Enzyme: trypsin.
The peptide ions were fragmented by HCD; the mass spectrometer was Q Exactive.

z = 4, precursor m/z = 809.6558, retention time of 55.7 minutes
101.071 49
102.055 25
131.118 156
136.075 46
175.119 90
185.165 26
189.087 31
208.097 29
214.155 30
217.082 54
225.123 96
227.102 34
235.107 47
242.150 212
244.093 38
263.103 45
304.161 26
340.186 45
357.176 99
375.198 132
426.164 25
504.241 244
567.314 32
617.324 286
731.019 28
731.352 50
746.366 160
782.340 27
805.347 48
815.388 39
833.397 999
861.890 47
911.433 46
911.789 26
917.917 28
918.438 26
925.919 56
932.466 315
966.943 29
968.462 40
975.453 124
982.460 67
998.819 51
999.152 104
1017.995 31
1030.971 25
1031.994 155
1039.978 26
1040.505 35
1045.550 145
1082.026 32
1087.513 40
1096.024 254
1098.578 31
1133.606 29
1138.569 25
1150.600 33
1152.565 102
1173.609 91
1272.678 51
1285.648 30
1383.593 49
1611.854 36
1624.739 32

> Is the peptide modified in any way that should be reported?
No, none.

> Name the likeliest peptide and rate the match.
LQDFYDSTAGKFNHPEIVQLVSELEAER - 99%

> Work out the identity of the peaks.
[(175.119, "y1+"), (304.161, "y2+"), (375.198, "y3+"), (617.324, "y5+"), (746.366, "y6+"), (833.397, "y7+"), (932.466, "y8+"), (1045.550, "y9+"), (1173.609, "y10+"), (1272.678, "y11+"), (1611.854, "y14+"), (998.819, "y26+++"), (242.150, "b2+"), (357.176, "b3+"), (504.241, "b4+"), (782.340, "b6+"), (1624.739, "b14+"), (925.919, "b16++"), (982.460, "b17++"), (1031.994, "b18++"), (1096.024, "b19++"), (731.019, "b19+++"), (1152.565, "b20++"), (815.388, "y7-H2O+"), (225.123, "b2-NH3+"), (1087.513, "b19-NH3++"), (214.155, "a2+"), (189.087, "internal ST"), (217.082, "internal SE"), (227.102, "internal PE"), (235.107, "internal DF-CO"), (244.093, "internal QD"), (263.103, "internal DF"), (340.186, "internal PEI"), (426.164, "internal DFY"), (567.314, "internal PEIVQ"), (101.071, "imm. Q"), (102.055, "imm. E"), (136.075, "imm. Y"), (731.352, "b19+++ isotope"), (999.152, "y26+++ isotope")]